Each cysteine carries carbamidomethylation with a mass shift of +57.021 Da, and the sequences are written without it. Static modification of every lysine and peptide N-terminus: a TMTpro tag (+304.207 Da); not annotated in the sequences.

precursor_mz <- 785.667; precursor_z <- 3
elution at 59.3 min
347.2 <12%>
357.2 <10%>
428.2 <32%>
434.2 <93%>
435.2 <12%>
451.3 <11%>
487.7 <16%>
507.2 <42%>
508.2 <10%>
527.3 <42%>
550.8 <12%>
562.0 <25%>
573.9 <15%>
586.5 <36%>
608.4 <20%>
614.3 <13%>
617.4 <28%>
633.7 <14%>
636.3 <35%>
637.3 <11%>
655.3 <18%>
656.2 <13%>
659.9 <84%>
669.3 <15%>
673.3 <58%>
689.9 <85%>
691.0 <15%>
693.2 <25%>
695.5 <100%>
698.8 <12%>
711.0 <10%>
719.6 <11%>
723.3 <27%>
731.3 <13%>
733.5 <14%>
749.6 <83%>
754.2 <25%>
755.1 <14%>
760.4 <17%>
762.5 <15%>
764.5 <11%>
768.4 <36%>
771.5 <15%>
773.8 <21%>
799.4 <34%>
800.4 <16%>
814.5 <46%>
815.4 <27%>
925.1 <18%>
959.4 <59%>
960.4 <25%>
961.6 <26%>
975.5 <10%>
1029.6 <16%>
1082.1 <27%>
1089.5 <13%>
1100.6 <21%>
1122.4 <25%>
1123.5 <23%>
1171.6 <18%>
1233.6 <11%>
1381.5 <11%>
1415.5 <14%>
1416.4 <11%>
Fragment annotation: 347.2: y3, 434.2: b1, 435.2: b1 isotope, 507.2: y4, 508.2: y4 isotope, 562.0: y8^2, 608.4: b8-H2O^2, 617.4: b8^2, 633.7: y10^2, 636.3: y5, 637.3: y5 isotope, 689.9: b9-H2O^2, 698.8: b9^2, 771.5: y12^2, 799.4: y6, 800.4: y6 isotope, 814.5: b4, 815.4: b4 isotope, 925.1: b12^2, 959.4: y7, 960.4: y7 isotope, 961.6: y15^2, 1082.1: b15-H2O^2, 1089.5: b6, 1122.4: y8, 1233.6: b8, 1381.5: y11
Sequence: EPPWCDGSYCYECTAR (confidence 0.99)
Modified residues: only the fixed ones; Cleavages seen: 10 of 15; Source protein: Rabankyrin-5 (ANKFY1, Q9P2R3); Measured neutral mass: 2353.979 Da; Residues the ladder does not order: P2-W4, G7-S8, T14-R16

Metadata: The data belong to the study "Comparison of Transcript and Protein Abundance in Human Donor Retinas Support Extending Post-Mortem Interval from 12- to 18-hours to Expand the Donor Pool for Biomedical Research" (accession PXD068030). This sample is of Homo sapiens origin. The sample: material: retina (macular punch inferior to fovea); mixed in multiplex: post-mortem interval 12 h and 18 h, 7 donors; fraction: high pH fraction 20% acetonitrile. Protein cleavage by trypsin. Instrument used: Orbitrap Eclipse. Fragmentation used: CID. Fragment masses are of low resolution, good to about 0.5 m/z.